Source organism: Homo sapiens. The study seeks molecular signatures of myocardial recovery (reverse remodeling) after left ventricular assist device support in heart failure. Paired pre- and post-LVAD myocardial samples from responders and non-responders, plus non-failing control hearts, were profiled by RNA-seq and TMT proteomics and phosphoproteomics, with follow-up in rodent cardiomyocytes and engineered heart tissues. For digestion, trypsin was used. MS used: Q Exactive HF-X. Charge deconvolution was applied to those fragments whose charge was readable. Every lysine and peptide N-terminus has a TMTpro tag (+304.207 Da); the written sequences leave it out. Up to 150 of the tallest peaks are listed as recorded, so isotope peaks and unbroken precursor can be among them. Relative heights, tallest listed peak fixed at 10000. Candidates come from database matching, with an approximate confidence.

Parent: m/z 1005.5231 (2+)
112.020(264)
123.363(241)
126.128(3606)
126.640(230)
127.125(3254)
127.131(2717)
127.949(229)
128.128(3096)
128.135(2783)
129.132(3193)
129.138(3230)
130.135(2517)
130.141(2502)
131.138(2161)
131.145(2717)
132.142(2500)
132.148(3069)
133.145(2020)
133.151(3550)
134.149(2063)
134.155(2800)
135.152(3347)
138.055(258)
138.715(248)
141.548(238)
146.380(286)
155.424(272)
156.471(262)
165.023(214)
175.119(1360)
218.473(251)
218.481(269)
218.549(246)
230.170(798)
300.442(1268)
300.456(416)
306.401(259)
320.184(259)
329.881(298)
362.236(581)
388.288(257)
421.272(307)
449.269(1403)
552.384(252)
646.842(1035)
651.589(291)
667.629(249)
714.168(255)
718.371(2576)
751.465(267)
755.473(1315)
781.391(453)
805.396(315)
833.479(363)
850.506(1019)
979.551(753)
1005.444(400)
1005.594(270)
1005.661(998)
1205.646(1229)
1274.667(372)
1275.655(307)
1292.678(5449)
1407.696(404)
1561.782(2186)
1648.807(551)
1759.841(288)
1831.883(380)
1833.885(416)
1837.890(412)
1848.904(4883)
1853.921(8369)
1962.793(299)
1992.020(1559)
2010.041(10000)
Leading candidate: GSPGDSPEENKER
P(correct): 99%
Modifications: only the fixed ones | Chemical formula: C71[13C]14H138N20[15N]4O31 | Theoretical neutral mass: 2009.0311 Da | Intensity explained: 75% | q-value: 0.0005 | Taxon: Homo sapiens | Observed mass: 2009.032 Da | Order not fixed by the main ion series: P3-G4, P7-E8, N10-E12
Interpreted peaks: 175.119: y1; 850.506: y4; 979.551: y5; 1205.646: y7; 1292.678: y8; 646.842: y8^2; 1407.696: y9; 1561.782: y11; 781.391: y11^2; 1648.807: y12; 362.236: b1; 449.269: b2; 718.371: b5; 805.396: b6; 833.479: y4-NH3; 1274.667: y8-H2O; 1275.655: y8-NH3; 421.272: a2; 2010.041: p; 126.128: reporter; 127.125: reporter; 127.131: reporter; 128.128: reporter; 128.135: reporter; 129.132: reporter; 129.138: reporter; 130.135: reporter; 130.141: reporter; 131.138: reporter; 131.145: reporter; 132.142: reporter; 132.148: reporter; 133.145: reporter; 133.151: reporter; 134.149: reporter; 134.155: reporter; 135.152: reporter